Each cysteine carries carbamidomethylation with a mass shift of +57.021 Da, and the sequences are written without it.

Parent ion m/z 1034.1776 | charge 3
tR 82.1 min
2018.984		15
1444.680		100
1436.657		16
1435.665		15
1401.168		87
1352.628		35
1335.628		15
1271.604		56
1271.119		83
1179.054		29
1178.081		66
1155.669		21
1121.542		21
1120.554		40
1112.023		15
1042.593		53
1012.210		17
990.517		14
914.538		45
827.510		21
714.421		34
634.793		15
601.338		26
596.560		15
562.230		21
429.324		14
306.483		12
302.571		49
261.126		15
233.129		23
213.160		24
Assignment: LVSPYWDCTSSRNDTYIQSLLNQALR
Reliability: probable
Mods: only the fixed ones | Calculated monoisotopic mass: 3099.5084 Da | Precursor mass error: +0.8 ppm | Intensity explained: 68% | Backbone bonds with an ion: 12 of 25 | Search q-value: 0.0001 | Source protein: Cholesterol oxidase (ASPBRDRAFT_204420, A0A1L9URA2) | Location: 1109-1134 | Observed mass: 3099.511 Da
Annotation: 213.160 b2, 562.230 PYWD internal, 601.338 y5, 714.421 y6, 827.510 y7, 914.538 y8, 1042.593 y9, 1112.023 y19-NH3 2+, 1120.554 y19 2+, 1155.669 y10, 1178.081 y20 2+, 1271.119 y21 2+, 1352.628 y22 2+, 1401.168 y23 2+, 1435.665 y24-H2O 2+, 1444.680 y24 2+

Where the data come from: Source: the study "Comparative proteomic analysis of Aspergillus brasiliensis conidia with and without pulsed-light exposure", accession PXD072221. Sample origin: Aspergillus brasiliensis CBS 101740. Recorded for this sample: strain: CBS 101740; material: conidia; treatment: untreated control; dose: 0 J/cm2. Digest: trypsin. Instrument used: Q Exactive HF.